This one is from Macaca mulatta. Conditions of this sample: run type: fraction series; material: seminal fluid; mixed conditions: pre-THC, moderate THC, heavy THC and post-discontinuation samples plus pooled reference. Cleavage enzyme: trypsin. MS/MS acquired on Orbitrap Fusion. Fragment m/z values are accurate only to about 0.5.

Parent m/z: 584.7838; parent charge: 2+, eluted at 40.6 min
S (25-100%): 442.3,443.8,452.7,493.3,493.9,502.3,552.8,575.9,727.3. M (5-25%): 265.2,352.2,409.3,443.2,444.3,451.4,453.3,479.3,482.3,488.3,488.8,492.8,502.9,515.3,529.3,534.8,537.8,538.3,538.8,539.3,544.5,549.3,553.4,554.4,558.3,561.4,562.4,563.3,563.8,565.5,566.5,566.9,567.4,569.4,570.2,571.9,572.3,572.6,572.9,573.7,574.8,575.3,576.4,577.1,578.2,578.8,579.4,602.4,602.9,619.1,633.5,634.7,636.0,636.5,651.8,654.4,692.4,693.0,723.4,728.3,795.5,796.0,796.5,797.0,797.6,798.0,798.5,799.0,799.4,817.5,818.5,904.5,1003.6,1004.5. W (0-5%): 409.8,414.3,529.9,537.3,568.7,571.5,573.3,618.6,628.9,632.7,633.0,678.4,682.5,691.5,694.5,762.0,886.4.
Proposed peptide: (+304.21)-HPDYSVM(+15.99)
ID confidence: 98%
Modifications: a TMTpro tag on the N-terminus and oxidation on M7; Molecular formula: C45[13C]7H78N10[15N]2O16S; Precursor mass error: -2.1 ppm; Share of listed intensity explained: 25%; Bonds covered: 5 of 6; Neutral mass: 1167.553 Da; Peptide ends: one end was not made by the enzyme
Interpreted peaks: y2 = 265.2; y3 = 352.2; y4 = 515.3; y6 = 727.3; b1 = 442.3; b3 = 654.4; b4 = 817.5; b5 = 904.5; b6 = 1003.6; b6 2+ = 502.3; b5-H2O = 886.4; a1 = 414.3; precursor-H2O 2+ = 575.9; b1 13C = 443.2; y6 13C = 728.3; b4 13C = 818.5; b6 13C = 1004.5